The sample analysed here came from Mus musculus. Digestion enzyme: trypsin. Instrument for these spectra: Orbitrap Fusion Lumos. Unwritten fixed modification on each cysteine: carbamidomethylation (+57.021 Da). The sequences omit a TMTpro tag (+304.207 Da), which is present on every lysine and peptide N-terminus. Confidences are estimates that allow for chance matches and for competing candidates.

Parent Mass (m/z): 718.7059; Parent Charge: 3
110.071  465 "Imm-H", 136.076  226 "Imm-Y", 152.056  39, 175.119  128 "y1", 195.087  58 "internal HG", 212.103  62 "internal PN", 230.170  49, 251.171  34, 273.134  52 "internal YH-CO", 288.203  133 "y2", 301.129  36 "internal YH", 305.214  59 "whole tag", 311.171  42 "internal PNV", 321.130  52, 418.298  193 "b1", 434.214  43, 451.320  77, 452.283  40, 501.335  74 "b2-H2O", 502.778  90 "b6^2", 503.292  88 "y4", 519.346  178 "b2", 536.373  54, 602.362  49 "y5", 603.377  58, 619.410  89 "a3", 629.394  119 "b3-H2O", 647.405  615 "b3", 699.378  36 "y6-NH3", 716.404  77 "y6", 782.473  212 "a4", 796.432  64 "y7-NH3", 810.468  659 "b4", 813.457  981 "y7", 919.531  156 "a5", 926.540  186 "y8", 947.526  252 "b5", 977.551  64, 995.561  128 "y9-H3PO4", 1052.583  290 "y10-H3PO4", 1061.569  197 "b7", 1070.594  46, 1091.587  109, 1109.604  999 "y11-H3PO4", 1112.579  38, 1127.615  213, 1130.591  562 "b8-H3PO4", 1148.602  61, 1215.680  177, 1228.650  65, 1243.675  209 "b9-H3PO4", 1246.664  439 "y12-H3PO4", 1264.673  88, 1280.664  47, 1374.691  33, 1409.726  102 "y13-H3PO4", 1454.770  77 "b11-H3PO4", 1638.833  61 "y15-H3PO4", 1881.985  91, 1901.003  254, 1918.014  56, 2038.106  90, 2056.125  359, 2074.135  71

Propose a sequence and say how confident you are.
LTQYHGGS[Phospho]LPNVSQLR (very strong, 99%)

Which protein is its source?
CREB-regulated transcription coactivator 3 (Crtc3, Q91X84), residues 55 to 70.